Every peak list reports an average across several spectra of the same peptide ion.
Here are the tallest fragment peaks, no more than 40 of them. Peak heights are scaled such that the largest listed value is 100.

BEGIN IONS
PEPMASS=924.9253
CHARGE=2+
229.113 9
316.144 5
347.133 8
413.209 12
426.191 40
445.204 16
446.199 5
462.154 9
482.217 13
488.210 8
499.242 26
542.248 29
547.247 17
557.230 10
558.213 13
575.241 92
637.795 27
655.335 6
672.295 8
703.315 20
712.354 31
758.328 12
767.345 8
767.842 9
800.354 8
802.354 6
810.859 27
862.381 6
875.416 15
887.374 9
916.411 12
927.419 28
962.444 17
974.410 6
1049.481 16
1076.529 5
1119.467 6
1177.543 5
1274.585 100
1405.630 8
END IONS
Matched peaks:
413.209 y4
542.248 y5
655.335 y6
712.354 y7
875.416 y8
962.444 y9
1049.481 y10
1177.543 y11
1274.585 y12
637.795 y12^2+
1405.630 y13
703.315 y13^2+
767.345 y14^2+
810.859 y15^2+
229.113 b2
316.144 b3
575.241 b5
672.295 b6
800.354 b7
887.374 b8
974.410 b9
758.328 y14-H2O^2+
802.354 y15-NH3^2+
426.191 b4-H2O
557.230 b5-H2O
558.213 b5-NH3
1119.467 b10-H2O
547.247 a5
916.411 precursor-NH3^2+
347.133 internal-SQM
767.842 y14^2+ M+1
Possible identities:
  DISQMPQSSYGIEGLSH - firm
Mods: none; Monoisotopic mass: 1847.8360 Da; Intensity explained: 84%; Species: Zea mays; Order taken from the database: D1-I2, G14-H17

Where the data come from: Species: Zea mays. Fragmentation by CID.